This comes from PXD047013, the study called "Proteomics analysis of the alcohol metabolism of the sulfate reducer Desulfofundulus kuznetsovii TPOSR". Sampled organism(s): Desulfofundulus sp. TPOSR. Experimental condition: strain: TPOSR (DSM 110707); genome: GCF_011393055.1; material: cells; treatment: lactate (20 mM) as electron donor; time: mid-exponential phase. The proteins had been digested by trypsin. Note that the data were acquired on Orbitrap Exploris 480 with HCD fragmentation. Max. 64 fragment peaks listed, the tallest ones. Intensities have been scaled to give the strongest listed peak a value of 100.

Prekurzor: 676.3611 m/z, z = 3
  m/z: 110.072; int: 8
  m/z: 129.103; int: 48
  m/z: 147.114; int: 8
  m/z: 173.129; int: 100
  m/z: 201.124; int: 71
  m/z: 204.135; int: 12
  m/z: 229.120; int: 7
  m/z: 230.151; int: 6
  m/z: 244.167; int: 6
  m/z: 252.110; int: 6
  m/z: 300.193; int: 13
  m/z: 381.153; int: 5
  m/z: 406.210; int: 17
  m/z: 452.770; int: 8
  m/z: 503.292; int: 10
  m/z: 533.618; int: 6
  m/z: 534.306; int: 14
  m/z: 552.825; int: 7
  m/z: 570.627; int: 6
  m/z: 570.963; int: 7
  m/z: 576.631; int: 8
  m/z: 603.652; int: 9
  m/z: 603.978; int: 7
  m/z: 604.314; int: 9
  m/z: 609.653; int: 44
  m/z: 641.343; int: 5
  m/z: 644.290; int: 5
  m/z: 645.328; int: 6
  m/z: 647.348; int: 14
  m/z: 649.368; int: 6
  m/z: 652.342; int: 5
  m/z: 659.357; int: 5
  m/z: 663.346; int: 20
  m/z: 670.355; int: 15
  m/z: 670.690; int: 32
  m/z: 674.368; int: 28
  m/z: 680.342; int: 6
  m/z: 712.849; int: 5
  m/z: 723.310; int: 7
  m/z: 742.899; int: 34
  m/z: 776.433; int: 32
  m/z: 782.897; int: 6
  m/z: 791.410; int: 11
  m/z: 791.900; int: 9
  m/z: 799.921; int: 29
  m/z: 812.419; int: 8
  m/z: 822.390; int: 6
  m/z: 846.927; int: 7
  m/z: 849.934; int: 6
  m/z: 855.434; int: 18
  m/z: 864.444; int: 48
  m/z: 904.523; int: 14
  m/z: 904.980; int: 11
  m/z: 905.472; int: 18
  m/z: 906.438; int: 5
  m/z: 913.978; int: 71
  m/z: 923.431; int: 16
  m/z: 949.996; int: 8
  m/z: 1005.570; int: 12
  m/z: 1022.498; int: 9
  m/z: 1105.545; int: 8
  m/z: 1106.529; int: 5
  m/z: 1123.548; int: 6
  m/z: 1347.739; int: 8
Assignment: SLVENHGGEVTKLEKW(+15.99)GK, very likely
PTMs: oxidation on W16
Molecular formula: C89H143N25O29
Precursor mass error: +6.5 ppm
Bond coverage: 15 of 17
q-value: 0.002
Measured neutral mass: 2026.061 Da
What each peak is: 110.072 -> imm H | 129.103 -> y1-H2O | 147.114 -> y1 | 173.129 -> a2 | 201.124 -> b2 | 204.135 -> y2 | 229.120 -> VE internal | 230.151 -> TK internal | 252.110 -> NH internal | 300.193 -> b3 | 381.153 -> ENH internal | 406.210 -> y3 | 452.770 -> y7^2 | 503.292 -> y8^2 | 534.306 -> y4 | 552.825 -> y9^2 | 576.631 -> y15^3 | 609.653 -> y16^3 | 645.328 -> y5-H2O | 647.348 -> y17^3 | 652.342 -> a6 | 663.346 -> y5 | 670.355 -> p-H2O^3 | 670.690 -> p-NH3^3 | 674.368 -> y12^2 | 680.342 -> b6 | 742.899 -> y13^2 | 776.433 -> y6 | 791.410 -> y14-NH3^2 | 799.921 -> y14^2 | 855.434 -> y15-H2O^2 | 864.444 -> y15^2 | 904.523 -> y7 | 904.980 -> y16-H2O^2 | 905.472 -> y16-NH3^2 | 913.978 -> y16^2 | 923.431 -> b9 | 1005.570 -> y8 | 1022.498 -> b10 | 1105.545 -> b11-H2O | 1106.529 -> b11-NH3 | 1123.548 -> b11 | 1347.739 -> y12